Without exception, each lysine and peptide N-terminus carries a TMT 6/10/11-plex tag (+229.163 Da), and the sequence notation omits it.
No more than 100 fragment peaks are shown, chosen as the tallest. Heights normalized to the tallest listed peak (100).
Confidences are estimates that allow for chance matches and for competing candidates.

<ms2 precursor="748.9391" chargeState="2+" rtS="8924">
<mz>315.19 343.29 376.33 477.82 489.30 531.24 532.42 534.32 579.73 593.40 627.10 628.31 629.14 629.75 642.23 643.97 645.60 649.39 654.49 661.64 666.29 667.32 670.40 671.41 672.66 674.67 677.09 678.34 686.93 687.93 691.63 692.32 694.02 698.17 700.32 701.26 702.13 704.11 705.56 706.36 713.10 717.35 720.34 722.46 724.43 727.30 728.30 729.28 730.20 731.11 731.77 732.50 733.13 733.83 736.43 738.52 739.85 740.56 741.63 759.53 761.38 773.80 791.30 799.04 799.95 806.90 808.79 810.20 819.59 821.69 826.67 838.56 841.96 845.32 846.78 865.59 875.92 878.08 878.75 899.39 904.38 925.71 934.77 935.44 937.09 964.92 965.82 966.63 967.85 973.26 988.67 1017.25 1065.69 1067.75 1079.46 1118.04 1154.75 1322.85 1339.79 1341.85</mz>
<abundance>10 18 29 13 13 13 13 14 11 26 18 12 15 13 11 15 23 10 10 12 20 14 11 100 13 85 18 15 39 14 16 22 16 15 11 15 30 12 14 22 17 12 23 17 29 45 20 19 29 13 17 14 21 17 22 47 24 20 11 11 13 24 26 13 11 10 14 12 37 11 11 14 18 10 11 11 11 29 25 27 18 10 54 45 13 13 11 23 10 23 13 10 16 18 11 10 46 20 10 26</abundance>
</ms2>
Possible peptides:
1) LSYILFVQER | 99%
Mods: only the fixed ones
Formula: C68[13C]4H114N15[15N]O18
Error: +2.3 ppm
Share of listed intensity explained: 12%
Protein: Glycerol-3-phosphate acyltransferase 1, mitochondrial (Gpam, Q61586)
Taxon: Mus musculus
Peak annotations: b(1) at 343.29; y(4) at 531.24; y(8)^2 at 534.32; b(3) at 593.40; b(5) at 819.59; b(6) at 966.63; b(7) at 1065.69; y(8) at 1067.75; y(9) at 1154.75; b(9) at 1322.85

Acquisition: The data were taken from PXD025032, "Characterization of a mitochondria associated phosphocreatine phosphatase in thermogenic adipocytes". The sample was taken from Mus musculus. The study asks what enzyme drives futile creatine cycling in thermogenic fat cells. A purified mitochondrial fraction with phosphocreatine hydrolase activity was analysed by quantitative proteomics, identifying TNAP, and adipose tissue from mice with adipocyte TNAP depletion was compared with controls. Samples were TMTpro-multiplexed, so each run holds several conditions. Digestion protease: trypsin. The peptide ions were fragmented by CID; the mass spectrometer was Orbitrap Fusion Lumos. Fragment m/z values are accurate only to about 0.5.